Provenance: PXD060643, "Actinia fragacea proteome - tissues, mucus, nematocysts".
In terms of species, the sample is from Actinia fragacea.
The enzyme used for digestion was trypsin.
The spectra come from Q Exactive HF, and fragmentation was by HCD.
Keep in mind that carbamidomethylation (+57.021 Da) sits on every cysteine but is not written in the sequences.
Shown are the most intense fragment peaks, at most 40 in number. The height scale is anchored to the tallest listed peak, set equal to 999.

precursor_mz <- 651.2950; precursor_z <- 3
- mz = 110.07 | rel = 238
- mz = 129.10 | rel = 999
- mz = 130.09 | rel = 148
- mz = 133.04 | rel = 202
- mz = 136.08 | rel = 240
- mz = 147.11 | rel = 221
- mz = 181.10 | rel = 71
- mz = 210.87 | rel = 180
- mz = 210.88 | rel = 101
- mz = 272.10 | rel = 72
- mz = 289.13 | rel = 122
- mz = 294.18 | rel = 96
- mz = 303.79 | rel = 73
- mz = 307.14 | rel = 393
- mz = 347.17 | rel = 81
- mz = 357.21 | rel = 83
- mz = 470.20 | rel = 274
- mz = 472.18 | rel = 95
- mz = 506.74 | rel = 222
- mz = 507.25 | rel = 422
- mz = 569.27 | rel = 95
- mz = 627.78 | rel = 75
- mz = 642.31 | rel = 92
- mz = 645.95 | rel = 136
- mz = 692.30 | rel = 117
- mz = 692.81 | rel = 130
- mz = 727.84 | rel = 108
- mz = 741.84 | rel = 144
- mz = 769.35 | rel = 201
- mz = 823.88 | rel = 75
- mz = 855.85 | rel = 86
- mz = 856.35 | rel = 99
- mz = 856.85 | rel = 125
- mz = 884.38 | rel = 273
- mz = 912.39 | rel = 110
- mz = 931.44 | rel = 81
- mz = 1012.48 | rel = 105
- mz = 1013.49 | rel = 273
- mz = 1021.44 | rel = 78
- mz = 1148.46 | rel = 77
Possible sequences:
1. KLDSTNANSHEGEVYCK 99%
Calculated monoisotopic mass: 1950.8742 Da
Explained intensity: 65%
Protein: Cysteine and glycine-rich protein 1-like (LOC116306377, A0A6P8IYN5)
Residues: 182-198
Fragment assignments: 147.11 y1 | 307.14 y2 | 470.20 y3 | 569.27 y4 | 884.38 y7 | 1021.44 y8 | 855.85 y15++ | 912.39 y16++ | 357.21 b3 | 931.44 b9 | 627.78 b12++ | 692.30 b13++ | 741.84 b14++ | 129.10 y1-H2O | 130.09 y1-NH3 | 289.13 y2-H2O | 642.31 b6-NH3 | 110.07 immonium H | 133.04 immonium C(cam) | 136.08 immonium Y | 692.81 b13++ 13C | 856.35 y15++ 13C | 856.85 y15++ 13C2